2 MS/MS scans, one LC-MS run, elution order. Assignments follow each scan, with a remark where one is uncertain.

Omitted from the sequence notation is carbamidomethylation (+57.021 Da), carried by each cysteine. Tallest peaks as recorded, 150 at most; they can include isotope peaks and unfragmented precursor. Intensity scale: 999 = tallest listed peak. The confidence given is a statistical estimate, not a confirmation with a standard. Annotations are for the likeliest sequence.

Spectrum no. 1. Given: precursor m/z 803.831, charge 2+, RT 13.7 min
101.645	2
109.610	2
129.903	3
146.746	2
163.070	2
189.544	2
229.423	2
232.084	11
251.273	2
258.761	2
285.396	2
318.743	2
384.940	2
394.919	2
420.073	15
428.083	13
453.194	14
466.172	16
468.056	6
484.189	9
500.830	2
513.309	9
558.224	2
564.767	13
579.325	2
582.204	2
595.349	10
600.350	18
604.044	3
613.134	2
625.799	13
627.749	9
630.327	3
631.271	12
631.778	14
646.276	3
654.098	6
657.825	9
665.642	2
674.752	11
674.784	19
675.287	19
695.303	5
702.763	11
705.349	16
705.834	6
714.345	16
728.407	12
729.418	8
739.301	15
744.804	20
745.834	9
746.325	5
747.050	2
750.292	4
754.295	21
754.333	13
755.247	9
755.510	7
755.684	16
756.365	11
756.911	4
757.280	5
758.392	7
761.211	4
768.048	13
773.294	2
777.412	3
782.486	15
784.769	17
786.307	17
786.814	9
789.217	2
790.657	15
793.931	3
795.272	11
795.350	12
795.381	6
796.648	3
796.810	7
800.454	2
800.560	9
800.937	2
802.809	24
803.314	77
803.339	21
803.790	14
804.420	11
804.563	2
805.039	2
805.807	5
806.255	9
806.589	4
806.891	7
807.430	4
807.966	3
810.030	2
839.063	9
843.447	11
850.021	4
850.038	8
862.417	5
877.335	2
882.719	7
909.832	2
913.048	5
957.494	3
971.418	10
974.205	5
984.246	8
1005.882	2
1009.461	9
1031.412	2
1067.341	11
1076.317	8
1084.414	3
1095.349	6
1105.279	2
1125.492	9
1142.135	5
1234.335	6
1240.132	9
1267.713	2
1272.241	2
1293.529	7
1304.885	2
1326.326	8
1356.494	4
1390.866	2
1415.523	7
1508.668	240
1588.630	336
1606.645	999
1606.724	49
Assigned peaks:
513.309,y4+
600.350,y5+ +S
728.407,y6+ +Q
843.447,y7+ +D
957.494,y8+ +N
631.271,y10++ +HS(+79.97)
674.784,y11++ +S
739.301,y12++ +E
625.799,y11-H3PO4++
1076.317,b9-H2O+
1415.523,b12-NH3+
1606.645,p+
631.778,y10++ iso1
675.287,y11++ iso1
Suggested sequence: EESHS(+79.97)NDQSPQIR (confidence 85%)
Modifications: phosphorylation on S5
Calculated mass: 1605.6420 Da
Backbone bonds with an ion: 8 of 12

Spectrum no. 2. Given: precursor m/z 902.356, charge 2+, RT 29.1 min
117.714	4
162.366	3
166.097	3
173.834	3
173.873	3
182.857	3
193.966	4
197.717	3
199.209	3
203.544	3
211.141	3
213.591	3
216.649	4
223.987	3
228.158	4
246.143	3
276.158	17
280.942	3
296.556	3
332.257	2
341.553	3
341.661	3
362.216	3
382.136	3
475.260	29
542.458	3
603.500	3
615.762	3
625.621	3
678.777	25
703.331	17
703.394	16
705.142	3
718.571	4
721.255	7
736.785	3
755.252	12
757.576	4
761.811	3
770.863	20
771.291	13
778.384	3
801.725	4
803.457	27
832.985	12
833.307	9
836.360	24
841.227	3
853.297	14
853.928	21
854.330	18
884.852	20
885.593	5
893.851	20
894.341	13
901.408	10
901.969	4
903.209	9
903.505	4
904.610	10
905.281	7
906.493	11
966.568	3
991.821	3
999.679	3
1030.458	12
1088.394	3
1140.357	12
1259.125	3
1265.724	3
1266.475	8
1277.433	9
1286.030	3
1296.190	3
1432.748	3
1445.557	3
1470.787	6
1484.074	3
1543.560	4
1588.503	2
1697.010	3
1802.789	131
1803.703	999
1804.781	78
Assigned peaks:
276.158,y2+ +EK
475.260,y4+ +QA
771.291,b5+
893.851,p-NH3++
1803.703,p+
Suggested sequence: NYLHY(+79.97)S(+79.97)LYDQAEK (confidence 35%); or NY(+79.97)LHYS(+79.97)LYDQAEK (confidence 20%); or NYLHY(+79.97)SLY(+79.97)DQAEK (confidence 20%); or NY(+79.97)LHYSLY(+79.97)DQAEK (confidence 10%)

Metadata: The sample derives from Homo sapiens. Lysate digested with EasyPep Mini kit; phosphopeptides enriched with High-Select TiO2 kit; LC-MS/MS. Recorded for this sample: strain: HEK293T; material: cell lysate; extract: TiO2 phosphopeptide enrichment. Cleaved with trypsin.